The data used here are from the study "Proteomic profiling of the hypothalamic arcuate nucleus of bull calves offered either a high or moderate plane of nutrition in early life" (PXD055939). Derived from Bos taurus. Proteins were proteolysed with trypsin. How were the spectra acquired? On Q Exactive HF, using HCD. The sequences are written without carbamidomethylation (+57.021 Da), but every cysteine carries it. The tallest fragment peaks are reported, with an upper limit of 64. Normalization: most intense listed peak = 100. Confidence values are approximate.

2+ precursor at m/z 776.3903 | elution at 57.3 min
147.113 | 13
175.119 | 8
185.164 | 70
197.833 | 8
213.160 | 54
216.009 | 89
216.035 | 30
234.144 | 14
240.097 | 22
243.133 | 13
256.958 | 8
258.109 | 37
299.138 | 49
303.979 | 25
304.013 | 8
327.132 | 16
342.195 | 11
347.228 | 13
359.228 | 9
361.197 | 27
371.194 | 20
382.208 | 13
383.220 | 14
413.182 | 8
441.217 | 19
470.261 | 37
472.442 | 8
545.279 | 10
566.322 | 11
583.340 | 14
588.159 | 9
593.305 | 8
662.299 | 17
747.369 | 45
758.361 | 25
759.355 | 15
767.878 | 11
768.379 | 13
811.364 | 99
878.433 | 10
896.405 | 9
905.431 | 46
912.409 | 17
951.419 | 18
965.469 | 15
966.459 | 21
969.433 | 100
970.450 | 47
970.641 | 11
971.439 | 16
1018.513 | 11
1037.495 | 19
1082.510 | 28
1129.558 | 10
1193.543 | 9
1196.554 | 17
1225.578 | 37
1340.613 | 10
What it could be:
1. VIEQLGTPSADFM[+15.9949]K (prob. 99%)
Molecular formula: C68H110N16O23S
Monoisotopic mass: 1550.7650 Da
Explained intensity: 46%
Bonds covered: 7 of 13
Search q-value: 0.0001
From protein: Stress-activated protein kinase JNK (MAPK9, A0A3Q1LJU7)
Position in protein: 237-250
Taxon: Bos taurus
Measured neutral mass: 1550.766 Da
Order not shown by the fragments: V1-I2, E3-Q4, P8-D11, F12-M13
Peak labels: 147.113 is y1, 185.164 is a2, 213.160 is b2, 371.194 is IEQ internal, 441.217 is y3, 470.261 is b4, 566.322 is b5-NH3, 583.340 is b5, 747.369 is y7-CH4SO, 767.878 is prec-NH3^2, 768.379 is prec-NH3^2+i, 811.364 is y7, 905.431 is y9-CH4SO, 912.409 is y8, 951.419 is y9-H2O, 969.433 is y9, 1018.513 is y10-CH4SO, 1082.510 is y10, 1193.543 is y11-NH3